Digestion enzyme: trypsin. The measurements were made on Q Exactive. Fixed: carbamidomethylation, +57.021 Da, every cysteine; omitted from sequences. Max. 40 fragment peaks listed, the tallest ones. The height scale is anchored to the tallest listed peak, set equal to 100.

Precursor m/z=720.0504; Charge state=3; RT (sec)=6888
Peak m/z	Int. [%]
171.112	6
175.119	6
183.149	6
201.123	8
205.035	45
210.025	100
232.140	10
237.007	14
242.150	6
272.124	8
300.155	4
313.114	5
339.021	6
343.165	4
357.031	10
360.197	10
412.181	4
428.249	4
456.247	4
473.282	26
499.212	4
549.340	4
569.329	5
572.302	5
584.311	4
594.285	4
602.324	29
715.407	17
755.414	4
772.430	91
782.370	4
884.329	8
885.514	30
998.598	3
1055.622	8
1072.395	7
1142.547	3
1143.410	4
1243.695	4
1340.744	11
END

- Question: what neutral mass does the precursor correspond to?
  A neutral mass of 2157.129 Da follows from (m/z − 1.00728) × 3.

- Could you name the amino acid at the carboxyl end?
  The residue is arginine (R).

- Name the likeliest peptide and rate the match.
  DGVSASISTPSTGLLGLELQGR
Match probability: 99%

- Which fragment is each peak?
  internal GL: 171.112
y(1): 175.119
internal SI: 201.123
y(2): 232.140
internal LQ: 242.150
b(3): 272.124
internal GLE: 300.155
y(3): 360.197
b(5)-H2O: 412.181
internal PSTGL: 456.247
y(4): 473.282
b(6)-H2O: 499.212
internal PSTGLL: 569.329
y(5)-H2O: 584.311
y(5): 602.324
y(6): 715.407
y(7): 772.430
y(8): 885.514
y(9): 998.598
y(10): 1055.622
y(12): 1243.695
y(13): 1340.744